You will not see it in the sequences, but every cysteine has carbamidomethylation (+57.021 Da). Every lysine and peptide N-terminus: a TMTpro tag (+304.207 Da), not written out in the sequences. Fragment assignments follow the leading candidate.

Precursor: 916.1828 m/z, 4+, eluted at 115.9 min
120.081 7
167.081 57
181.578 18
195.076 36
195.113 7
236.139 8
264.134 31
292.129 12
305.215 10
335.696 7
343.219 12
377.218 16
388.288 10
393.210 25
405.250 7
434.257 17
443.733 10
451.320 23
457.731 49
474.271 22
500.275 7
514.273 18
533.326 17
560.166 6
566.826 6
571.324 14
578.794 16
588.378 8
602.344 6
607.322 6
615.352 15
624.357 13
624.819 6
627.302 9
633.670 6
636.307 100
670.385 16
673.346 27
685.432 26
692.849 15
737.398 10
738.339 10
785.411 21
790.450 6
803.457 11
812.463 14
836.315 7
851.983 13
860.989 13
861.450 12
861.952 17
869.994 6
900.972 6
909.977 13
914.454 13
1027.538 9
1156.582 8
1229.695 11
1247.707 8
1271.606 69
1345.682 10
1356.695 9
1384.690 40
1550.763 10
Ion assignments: 195.113 [internal PP]; 305.215 [tag ion]; 335.696 [b3^2+]; 343.219 [y3^2+]; 393.210 [b4^2+]; 405.250 [internal PPPL]; 434.257 [b1]; 451.320 [y1]; 457.731 [b5^2+]; 514.273 [b6^2+]; 533.326 [b2]; 578.794 [b7^2+]; 588.378 [y2]; 624.357 [y9-98^2+]; 624.819 [y8^2+]; 627.302 [b8-18^2+]; 636.307 [b8^2+]; 670.385 [b3]; 673.346 [y9^2+]; 685.432 [y3]; 692.849 [b9^2+]; 785.411 [b4]; 861.450 [y13-98^2+]; 861.952 [y13-98^2+ iso1]; 909.977 [y14-98^2+]; 914.454 [b5]; 1027.538 [b6]; 1156.582 [b7]; 1247.707 [y9-98]; 1271.606 [b8]; 1345.682 [y9]; 1356.695 [a9]; 1384.690 [b9]; 1550.763 [b11-98]
Proposed peptides:
1. EVHDELEDLPS(ph)PPPPLS(ph)PPPTTS(ph)PHK | medium
2. EVHDELEDLPS(ph)PPPPLS(ph)PPPT(ph)TSPHK | very low
3. EVHDELEDLPS(ph)PPPPLS(ph)PPPTT(ph)SPHK | very low
Localization is not certain.
Source protein: Gephyrin (Gphn, Q8BUV3)
Protein positions: 178-203

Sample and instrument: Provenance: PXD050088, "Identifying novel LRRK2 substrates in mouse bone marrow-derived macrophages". This one is from Mus musculus. Experimental condition: material: bone marrow-derived macrophages. Digestion was done with trypsin. Recorded with HCD fragmentation (instrument: Orbitrap Eclipse).